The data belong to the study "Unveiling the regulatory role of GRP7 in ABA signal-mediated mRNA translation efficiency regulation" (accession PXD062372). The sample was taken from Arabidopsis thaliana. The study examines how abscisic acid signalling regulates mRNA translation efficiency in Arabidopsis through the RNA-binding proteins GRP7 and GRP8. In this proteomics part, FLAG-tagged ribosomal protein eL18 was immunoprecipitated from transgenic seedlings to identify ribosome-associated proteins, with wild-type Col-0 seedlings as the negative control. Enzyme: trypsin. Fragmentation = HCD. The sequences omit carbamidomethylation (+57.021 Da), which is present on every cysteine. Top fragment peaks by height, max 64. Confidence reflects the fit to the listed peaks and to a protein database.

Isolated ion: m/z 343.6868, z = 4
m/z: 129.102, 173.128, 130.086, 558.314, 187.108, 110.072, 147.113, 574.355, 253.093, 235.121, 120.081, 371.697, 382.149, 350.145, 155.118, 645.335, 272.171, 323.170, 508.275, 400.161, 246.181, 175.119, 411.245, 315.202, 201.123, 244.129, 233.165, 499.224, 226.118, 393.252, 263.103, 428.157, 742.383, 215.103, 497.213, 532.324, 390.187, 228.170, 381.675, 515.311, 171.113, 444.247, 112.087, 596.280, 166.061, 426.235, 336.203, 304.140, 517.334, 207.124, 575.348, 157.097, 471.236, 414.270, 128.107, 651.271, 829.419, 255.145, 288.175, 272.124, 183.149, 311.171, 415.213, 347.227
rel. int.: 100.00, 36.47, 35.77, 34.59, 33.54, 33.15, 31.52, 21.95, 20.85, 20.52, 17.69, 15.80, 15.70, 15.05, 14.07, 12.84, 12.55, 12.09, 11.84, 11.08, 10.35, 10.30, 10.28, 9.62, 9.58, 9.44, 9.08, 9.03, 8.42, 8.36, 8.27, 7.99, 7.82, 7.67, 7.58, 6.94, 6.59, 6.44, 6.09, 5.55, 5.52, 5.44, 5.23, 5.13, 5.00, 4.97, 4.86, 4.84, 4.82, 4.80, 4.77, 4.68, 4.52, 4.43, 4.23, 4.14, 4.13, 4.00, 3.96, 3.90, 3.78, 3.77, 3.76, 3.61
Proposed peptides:
#1 TVKDVSPHDFVK: confident, 99%
Molecular formula: C62H98N16O19; Matched intensity: 52%; Cleavages seen: 9 of 11; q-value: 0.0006; Order taken from the database: T1-V2, K3-D4
Assigned peaks: 110.07 -> immonium H, 120.08 -> immonium F, 129.10 -> y1-H2O, 130.09 -> y1-NH3, 147.11 -> y1, 173.13 -> a2, 201.12 -> b2, 228.17 -> y2-H2O, 246.18 -> y2, 323.17 -> y5^2, 350.15 -> int PHD, 371.70 -> y6^2, 393.25 -> y3, 400.16 -> int HDF, 415.21 -> y7^2, 426.24 -> b4-H2O, 444.25 -> b4, 497.21 -> int PHDF, 508.28 -> y4, 596.28 -> int PHDFV, 645.34 -> y5, 742.38 -> y6, 829.42 -> y7